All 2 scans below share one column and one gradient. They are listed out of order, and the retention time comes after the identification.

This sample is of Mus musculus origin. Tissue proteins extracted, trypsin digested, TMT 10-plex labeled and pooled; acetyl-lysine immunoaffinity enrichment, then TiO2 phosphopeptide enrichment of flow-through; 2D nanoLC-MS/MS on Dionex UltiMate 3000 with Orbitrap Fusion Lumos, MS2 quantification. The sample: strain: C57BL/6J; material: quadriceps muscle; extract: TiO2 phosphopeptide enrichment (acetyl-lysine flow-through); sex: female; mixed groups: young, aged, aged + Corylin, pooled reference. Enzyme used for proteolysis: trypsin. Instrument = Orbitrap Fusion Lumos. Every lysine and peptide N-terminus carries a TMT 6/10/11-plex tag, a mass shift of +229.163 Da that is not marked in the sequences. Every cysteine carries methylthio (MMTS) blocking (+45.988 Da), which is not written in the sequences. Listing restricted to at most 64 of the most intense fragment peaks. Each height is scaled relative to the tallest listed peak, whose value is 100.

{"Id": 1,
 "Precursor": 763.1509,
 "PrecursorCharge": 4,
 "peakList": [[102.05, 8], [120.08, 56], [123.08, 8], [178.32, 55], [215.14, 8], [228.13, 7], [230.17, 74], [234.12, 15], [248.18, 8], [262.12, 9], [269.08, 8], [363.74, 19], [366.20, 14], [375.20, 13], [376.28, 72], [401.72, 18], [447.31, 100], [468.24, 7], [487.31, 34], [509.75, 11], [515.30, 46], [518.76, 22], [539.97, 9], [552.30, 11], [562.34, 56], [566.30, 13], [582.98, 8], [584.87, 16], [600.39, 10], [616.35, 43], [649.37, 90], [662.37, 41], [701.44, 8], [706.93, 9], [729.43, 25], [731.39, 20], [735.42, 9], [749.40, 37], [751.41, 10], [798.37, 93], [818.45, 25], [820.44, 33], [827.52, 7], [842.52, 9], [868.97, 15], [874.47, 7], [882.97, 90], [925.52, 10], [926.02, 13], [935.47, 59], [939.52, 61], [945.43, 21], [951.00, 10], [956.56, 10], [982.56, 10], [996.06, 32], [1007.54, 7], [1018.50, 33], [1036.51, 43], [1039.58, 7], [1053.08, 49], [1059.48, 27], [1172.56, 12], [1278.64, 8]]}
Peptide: GIDFSADTIEKELLNFCSDAK, 0.99
Matched peaks:
376.28,y1 +K
447.31,y2 +A
562.34,y3 +D
649.37,y4 +S
798.37,y5 +C
945.43,y6 +F
1059.48,y7 +N
1172.56,y8 +L
951.00,y12++
1007.54,y13++ +I
515.30,b3 +GID
662.37,b4 +F
749.40,b5 +S
820.44,b6 +A
935.47,b7 +D
1036.51,b8 +T
1278.64,b10 +IE
818.45,b11++ +K
882.97,b12++ +E
939.52,b13++ +L
996.06,b14++ +L
1053.08,b15++ +N
731.39,b5-H2O
1018.50,b8-H2O
874.47,b12-NH3++
487.31,a3
215.14,internal TI
228.13,internal LN
234.12,internal NF-CO
262.12,internal NF
375.20,internal LNF
600.39,internal IEK
616.35,internal EKE
701.44,internal TIEK
729.43,internal IEKE
102.05,imm E
120.08,imm F
230.17,whole tag
Recorded at 86.5 min

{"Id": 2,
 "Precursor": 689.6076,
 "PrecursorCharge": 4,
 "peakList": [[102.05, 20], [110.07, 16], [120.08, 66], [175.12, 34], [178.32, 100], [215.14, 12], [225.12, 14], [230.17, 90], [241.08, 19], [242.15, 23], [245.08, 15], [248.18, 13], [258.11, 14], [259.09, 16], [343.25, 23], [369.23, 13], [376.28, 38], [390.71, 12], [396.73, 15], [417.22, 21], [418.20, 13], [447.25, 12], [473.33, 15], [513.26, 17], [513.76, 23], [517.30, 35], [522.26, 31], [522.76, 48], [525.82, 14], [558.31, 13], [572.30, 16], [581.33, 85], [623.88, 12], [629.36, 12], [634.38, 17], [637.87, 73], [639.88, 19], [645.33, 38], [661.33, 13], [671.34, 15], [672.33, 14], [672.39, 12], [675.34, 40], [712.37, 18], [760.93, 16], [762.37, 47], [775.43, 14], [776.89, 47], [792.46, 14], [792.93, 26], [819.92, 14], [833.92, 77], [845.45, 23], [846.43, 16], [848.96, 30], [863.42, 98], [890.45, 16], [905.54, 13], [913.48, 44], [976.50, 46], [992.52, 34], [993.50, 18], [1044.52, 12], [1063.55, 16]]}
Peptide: IPQSHIQQICENILTSGENLSR, 0.99
Matched peaks:
175.12,y1 +R
675.34,y6
762.37,y7 +S
863.42,y8 +T
976.50,y9 +L
343.25,b1 +I
792.46,b5
396.73,b5++
905.54,b6 +I
517.30,b7++ +Q
581.33,b8++ +Q
637.87,b9++ +I
712.37,b10++ +C
776.89,b11++ +E
833.92,b12++ +N
890.45,b13++ +I
775.43,b5-NH3
629.36,b9-NH3++
215.14,internal LT
242.15,internal IQ
102.05,imm E
110.07,imm H
230.17,whole tag
Recorded at 82.4 min